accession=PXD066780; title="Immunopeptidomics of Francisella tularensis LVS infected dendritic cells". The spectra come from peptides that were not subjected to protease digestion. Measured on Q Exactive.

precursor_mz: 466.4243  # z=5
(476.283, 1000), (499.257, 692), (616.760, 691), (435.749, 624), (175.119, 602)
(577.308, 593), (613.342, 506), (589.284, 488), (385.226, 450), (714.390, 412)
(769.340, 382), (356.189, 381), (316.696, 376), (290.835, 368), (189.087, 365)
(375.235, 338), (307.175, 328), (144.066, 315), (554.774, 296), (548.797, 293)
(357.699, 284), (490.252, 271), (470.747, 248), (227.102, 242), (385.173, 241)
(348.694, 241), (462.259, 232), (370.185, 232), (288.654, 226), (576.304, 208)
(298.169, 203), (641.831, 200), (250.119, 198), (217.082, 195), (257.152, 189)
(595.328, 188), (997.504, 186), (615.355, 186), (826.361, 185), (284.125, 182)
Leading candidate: DTVC(+57.02)RHNYEGPETHTSLRR
Confidence: 99%
Modifications: carbamidomethylation on C4; Formula: C95H150N34O33S; Share of listed intensity explained: 45%; Bonds covered: 9 of 18; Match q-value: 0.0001; Observed mass: 2327.085 Da; Residues the ladder does not order: D1-T2, V3-H6, N7-Y8, P11-E12, T15-R18
Matched peaks:
175.119: y(1)+
189.087: a(2)+
217.082: b(2)+
227.102: PE internal
257.152: y(6)+++
284.125: EGP internal
290.835: y(7)+++
316.696: y(5)++
385.173: b(6)++
385.226: y(6)++
435.749: y(7)++
548.797: y(9)++
577.308: y(10)++
615.355: y(5)-NH3+
616.760: b(10)++
641.831: y(11)++
769.340: b(6)+